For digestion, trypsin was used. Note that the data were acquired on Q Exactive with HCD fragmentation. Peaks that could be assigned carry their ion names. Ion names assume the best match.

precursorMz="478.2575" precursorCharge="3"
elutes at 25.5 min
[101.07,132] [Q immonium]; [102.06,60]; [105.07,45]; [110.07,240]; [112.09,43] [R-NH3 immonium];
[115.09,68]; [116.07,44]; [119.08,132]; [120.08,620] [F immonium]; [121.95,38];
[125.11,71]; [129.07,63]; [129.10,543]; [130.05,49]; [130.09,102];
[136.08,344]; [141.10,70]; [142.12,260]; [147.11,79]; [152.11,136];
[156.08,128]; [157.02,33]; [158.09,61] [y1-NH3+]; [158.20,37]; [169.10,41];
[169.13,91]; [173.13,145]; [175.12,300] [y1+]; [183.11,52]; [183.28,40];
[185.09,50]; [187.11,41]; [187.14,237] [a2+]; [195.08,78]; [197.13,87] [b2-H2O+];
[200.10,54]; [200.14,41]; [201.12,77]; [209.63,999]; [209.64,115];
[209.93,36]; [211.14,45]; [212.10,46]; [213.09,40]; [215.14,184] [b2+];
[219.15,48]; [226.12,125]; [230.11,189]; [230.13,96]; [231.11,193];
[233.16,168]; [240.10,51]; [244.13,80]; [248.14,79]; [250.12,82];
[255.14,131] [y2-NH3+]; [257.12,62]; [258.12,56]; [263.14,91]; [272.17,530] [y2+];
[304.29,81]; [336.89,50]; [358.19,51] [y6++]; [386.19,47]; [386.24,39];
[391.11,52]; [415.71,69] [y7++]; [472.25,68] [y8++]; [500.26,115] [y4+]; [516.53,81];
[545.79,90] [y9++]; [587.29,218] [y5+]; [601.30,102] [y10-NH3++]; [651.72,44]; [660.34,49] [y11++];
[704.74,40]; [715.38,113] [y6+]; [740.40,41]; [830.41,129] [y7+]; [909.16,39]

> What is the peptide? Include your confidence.
LTQFLDKSNNPR (confidence 0.99)

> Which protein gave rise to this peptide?
calcium/calmodulin-dependent protein kinase (BOX15_Mlig000566g3, A0A267F019), residues 493 to 504 (other genes whose proteins hold it: 2).

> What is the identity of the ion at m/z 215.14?
The identity of the m/z 215.14 peak is b2+: the first 2 residues (LT), charge 1+.

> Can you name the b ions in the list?
b2.